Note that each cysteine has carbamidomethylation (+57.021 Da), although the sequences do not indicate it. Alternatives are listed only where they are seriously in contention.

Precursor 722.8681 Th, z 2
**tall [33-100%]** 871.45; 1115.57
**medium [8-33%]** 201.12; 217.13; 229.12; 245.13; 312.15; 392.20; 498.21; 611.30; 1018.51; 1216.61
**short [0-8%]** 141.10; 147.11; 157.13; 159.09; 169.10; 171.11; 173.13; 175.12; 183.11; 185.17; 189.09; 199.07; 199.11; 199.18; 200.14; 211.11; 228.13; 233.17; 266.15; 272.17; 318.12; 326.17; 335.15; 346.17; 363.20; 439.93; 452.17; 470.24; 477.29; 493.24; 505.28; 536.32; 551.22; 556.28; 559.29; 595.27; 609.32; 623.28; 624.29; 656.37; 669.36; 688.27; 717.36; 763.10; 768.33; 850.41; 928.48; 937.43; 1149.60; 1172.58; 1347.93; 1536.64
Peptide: EVTPFFIIYCR
Estimated confidence: 0.99
Molecular formula: C69H101N15O17S
Calculated mass: 1443.7221 Da
Error: -0.3 ppm
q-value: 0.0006
From protein: Desmoglein-1 (DSG1, Q02413)
Protein positions: 118-128
Neutral mass: 1443.722 Da
Stretches of unproven order: E1-V2, F6-I7
Explained peaks:
  1115.57 y8
  871.45 y6
  611.30 y4
  1018.51 y7
  201.12 a2
  498.21 y3
  217.13 internal PF-CO
  245.13 internal PF
  229.12 b2
  392.20 internal PFF
  312.15 b3-H2O
  1216.61 y9
  175.12 y1
  211.11 b2-H2O
  556.28 b5-H2O
  505.28 internal PFFI
  493.24 internal TPFF
  346.17 internal TPF
  199.11 internal TP
  335.15 y2
  171.11 internal TP-CO
  318.12 y2-NH3

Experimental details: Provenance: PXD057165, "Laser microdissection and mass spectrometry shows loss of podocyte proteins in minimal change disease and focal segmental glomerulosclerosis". Sample from Homo sapiens. Sample details: material: kidney glomeruli (laser-microdissected, FFPE biopsy); clinical group: control (time zero kidney transplant). The enzyme used for digestion was trypsin. Instrument of acquisition: Q Exactive.